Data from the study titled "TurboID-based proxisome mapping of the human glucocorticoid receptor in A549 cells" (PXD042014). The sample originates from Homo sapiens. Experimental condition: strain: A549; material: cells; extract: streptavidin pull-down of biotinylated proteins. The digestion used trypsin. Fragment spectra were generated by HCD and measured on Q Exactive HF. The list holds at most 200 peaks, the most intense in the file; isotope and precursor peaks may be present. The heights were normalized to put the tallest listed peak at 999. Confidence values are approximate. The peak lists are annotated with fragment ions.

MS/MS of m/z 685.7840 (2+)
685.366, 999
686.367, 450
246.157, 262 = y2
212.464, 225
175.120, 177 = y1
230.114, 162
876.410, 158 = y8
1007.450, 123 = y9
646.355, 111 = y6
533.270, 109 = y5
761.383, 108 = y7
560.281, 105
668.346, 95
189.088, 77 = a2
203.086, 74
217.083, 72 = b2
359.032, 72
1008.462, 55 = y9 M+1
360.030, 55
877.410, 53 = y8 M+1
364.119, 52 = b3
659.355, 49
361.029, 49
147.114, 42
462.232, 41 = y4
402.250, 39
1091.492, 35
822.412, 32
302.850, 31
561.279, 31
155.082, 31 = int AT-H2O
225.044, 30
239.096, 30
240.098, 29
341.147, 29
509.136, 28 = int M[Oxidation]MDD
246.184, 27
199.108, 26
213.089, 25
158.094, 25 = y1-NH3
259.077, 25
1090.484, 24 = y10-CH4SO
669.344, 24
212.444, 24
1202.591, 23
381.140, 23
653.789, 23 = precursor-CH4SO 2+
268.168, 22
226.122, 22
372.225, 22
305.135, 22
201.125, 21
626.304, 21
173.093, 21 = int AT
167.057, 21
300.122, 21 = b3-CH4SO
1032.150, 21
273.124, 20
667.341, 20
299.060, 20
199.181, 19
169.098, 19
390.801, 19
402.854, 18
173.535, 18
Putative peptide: SEM[Oxidation]MDDLATDAR
Chance of being right: 99%
Next best: none in contention
PTMs: oxidation on M3
Molecular formula: C52H87N15O24S2
Monoisotopic mass: 1369.5490 Da
Precursor mass error: +3.3 ppm
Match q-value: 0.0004
Species: Homo sapiens
Order not fixed by the main ion series: S1-E2, T9-D10